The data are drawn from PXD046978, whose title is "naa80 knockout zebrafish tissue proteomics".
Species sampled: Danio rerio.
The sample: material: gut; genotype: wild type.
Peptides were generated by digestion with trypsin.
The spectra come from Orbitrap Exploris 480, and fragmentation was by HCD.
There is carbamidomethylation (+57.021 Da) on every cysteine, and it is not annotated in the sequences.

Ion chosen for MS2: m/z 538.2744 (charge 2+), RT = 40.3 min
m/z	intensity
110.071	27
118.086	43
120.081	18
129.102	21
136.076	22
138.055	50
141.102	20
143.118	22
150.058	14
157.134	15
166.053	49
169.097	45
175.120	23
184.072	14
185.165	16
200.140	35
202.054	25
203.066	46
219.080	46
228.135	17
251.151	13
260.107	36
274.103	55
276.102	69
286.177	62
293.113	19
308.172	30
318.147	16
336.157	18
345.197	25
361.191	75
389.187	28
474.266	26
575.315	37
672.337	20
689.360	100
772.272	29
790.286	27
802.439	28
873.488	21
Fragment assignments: 175.120 -> y1, 474.266 -> y4, 575.315 -> y5, 689.360 -> y6, 802.439 -> y7, 873.488 -> y8, 203.066 -> b2, 274.103 -> b3, 672.337 -> y6-NH3, 286.177 -> int(TAI)
Top candidate: SDALNTAIDR [firm]
Modifications: none | Elemental formula: C43H74N14O18 | Calculated monoisotopic mass: 1074.5306 Da | Precursor error: +3.4 ppm | Share of listed intensity explained: 32% | Bonds covered: 6 of 9 | Protein: Catenin alpha-1 (ctnna1, Q9PVF8) | Position in protein: 361-370 | Precursor neutral mass: 1074.534 Da